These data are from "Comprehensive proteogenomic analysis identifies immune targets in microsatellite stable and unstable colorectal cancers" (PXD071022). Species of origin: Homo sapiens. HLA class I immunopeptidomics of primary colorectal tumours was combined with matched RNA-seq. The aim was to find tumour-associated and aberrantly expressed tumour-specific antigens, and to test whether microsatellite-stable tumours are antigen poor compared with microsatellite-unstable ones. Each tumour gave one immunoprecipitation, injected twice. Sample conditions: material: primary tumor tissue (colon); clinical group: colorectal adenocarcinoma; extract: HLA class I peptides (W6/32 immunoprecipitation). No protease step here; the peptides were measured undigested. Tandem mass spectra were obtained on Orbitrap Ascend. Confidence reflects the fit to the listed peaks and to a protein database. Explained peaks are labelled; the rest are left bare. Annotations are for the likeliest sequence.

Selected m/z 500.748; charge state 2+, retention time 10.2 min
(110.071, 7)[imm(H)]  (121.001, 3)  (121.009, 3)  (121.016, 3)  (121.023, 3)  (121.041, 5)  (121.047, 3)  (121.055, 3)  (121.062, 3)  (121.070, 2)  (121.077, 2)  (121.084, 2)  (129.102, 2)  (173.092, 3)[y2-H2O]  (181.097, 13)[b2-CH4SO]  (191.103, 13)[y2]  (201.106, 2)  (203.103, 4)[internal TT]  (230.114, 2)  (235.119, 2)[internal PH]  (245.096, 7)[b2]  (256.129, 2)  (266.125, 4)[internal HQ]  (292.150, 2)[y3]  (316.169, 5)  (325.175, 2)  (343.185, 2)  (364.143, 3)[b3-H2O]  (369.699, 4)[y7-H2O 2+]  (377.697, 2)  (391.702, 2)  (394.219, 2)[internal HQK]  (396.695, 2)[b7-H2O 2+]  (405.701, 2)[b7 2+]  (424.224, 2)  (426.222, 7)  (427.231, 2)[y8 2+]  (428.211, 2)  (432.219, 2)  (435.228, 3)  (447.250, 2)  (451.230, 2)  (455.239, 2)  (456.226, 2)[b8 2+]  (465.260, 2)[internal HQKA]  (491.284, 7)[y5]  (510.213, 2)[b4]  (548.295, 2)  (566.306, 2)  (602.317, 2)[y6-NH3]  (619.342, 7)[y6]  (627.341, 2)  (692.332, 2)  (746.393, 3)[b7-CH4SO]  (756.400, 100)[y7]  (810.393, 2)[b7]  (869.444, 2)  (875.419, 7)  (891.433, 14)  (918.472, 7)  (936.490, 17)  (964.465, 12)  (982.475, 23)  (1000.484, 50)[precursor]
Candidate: M[+15.9949]PHQKATTA (near certain)
Theoretical neutral mass: 999.4808 Da
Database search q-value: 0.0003
Precursor neutral mass: 999.481 Da
Order not fixed by the main ion series: K5-A6